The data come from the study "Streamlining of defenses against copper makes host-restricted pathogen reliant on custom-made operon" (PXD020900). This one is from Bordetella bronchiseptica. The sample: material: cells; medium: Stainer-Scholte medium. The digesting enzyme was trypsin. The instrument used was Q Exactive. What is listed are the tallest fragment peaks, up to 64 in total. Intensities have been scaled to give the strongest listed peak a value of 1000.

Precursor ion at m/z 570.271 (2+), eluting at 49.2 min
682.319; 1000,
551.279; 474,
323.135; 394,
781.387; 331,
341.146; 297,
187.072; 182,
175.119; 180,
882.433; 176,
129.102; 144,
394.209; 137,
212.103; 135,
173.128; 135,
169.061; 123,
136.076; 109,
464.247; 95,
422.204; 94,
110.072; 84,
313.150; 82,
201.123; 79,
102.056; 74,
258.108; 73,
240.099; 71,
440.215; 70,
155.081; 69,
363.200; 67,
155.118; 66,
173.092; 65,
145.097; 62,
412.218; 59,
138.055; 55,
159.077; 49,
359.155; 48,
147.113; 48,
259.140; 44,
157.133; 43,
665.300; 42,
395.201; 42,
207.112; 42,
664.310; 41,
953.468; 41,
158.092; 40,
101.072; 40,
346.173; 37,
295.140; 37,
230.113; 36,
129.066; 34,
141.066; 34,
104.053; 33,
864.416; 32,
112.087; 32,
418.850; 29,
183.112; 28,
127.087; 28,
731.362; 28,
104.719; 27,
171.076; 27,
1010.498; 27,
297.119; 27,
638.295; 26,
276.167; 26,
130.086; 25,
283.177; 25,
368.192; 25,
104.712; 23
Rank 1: EGATVMSTSTR
Reliability: high, 99%
Not ruled out: nothing close
Mods: none
Intensity explained: 69%
Cleavages seen: 10 of 10
Protein: Aconitate hydratase B (acnB, A0A0H3LKS2)
Organism: Bordetella bronchiseptica
Stretches of unproven order: none
Explained peaks:
682.319: y6
551.279: y5
781.387: y7
341.146: b4-H2O
187.072: b2
175.119: y1
882.433: y8
173.128: internal TV-CO
169.061: b2-H2O
464.247: y4
201.123: internal TV
102.056: a1
258.108: b3
240.099: b3-H2O
440.215: b5-H2O
155.081: internal AT-H2O
363.200: y3
173.092: internal AT
145.097: internal AT-CO
159.077: a2
359.155: b4
259.140: y2-NH3
665.300: y6-NH3
664.310: y6-H2O
953.468: y9
158.092: y1-NH3
101.072: internal GA-CO
346.173: y3-NH3
230.113: a3
129.066: internal GA
104.053: immonium M
864.416: y8-H2O
112.087: immonium R-NH3
183.112: internal TV-H2O
1010.498: y10
276.167: y2